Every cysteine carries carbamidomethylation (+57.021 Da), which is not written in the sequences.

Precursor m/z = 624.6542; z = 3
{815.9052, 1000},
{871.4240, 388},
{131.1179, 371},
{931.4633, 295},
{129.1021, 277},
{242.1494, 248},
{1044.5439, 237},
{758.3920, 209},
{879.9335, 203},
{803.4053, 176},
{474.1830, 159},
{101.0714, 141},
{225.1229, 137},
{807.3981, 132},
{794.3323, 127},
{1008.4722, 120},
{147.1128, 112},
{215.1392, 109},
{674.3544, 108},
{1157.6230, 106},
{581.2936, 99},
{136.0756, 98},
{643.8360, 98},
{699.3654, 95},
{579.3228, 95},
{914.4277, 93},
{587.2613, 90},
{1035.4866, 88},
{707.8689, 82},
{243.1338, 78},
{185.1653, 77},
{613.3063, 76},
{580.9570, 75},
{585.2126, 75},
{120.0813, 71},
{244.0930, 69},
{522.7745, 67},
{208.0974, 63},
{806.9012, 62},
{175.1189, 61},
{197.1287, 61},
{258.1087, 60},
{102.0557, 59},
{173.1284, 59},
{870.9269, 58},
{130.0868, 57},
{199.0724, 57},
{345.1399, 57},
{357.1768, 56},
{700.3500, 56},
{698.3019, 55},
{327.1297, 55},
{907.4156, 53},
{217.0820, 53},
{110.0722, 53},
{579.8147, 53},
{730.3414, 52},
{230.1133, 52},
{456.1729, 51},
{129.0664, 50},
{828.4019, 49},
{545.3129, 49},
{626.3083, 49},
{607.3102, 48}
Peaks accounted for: 147.1128: y1, 545.3129: y4, 674.3544: y5, 803.4053: y6, 931.4633: y7, 1044.5439: y8, 522.7745: y8^2+, 1157.6230: y9, 579.3228: y9^2+, 643.8360: y10^2+, 707.8689: y11^2+, 758.3920: y12^2+, 815.9052: y13^2+, 879.9335: y14^2+, 242.1494: b2, 357.1768: b3, 828.4019: b7, 129.1021: y1-H2O, 130.0868: y1-NH3, 914.4277: y7-NH3, 806.9012: y13-H2O^2+, 807.3981: y13-NH3^2+, 870.9269: y14-H2O^2+, 871.4240: y14-NH3^2+, 225.1229: b2-NH3, 698.3019: b6-NH3, 199.0724: internal-DT-H2O, 215.1392: internal-EL-CO, 217.0820: internal-DT, 230.1133: internal-TQ, 243.1338: internal-EL, 244.0930: internal-QD, 258.1087: internal-QE, 327.1297: internal-QDT-H2O, 345.1399: internal-QDT, 474.1830: internal-DTQE, 101.0714: immonium Q, 102.0557: immonium E
Match: LQDTQELLQEENRQK (very strong)
Modified residues: none
Matched intensity: 71%
Cleavages seen: 12 of 14
From protein: Myosin-9 (MYH9, P35579)
Position in protein: 1310-1324
Stretches of unproven order: N12-Q14

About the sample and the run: Taxonomy: Homo sapiens. The sample: strain: HCC1143; material: cells; extract: HLA class I bound peptides (immunoprecipitation); method: Q Exactive. The data were collected using HCD fragmentation.